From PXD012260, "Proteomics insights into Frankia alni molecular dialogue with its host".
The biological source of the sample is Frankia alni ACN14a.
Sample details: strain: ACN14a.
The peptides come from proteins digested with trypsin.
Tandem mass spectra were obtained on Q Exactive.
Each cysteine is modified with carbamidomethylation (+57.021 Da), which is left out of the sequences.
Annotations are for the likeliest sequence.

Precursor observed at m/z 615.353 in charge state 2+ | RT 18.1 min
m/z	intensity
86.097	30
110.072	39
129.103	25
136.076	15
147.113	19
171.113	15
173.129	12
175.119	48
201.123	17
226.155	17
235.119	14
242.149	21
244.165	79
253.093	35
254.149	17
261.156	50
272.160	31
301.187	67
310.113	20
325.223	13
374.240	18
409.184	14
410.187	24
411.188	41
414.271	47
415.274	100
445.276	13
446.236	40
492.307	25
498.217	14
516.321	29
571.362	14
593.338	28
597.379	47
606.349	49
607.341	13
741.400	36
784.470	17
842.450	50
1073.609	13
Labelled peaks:
86.097 imm. L/I
171.113 b2
175.119 y1
244.165 a3
254.149 b3-H2O
272.160 b3
446.236 y4
606.349 precursor-H2O^2
741.400 y7-NH3
784.470 b8
842.450 y8-NH3
First choice: LGTVTGVRPSSR (confidence 0.90)
Modifications: none | Formula: C51H92N18O17 | Monoisotopic mass: 1228.6888 Da | Matched intensity: 34% | Bonds covered: 4 of 11 | Protein match: Glucose-1-phosphate cytidylyltransferase (CDP-glucose pyrophosphorylase) (FRAAL6241, Q0RCG1) | Neutral mass: 1228.691 Da | Order taken from the database: L1-G2, V4-R8, P9-S11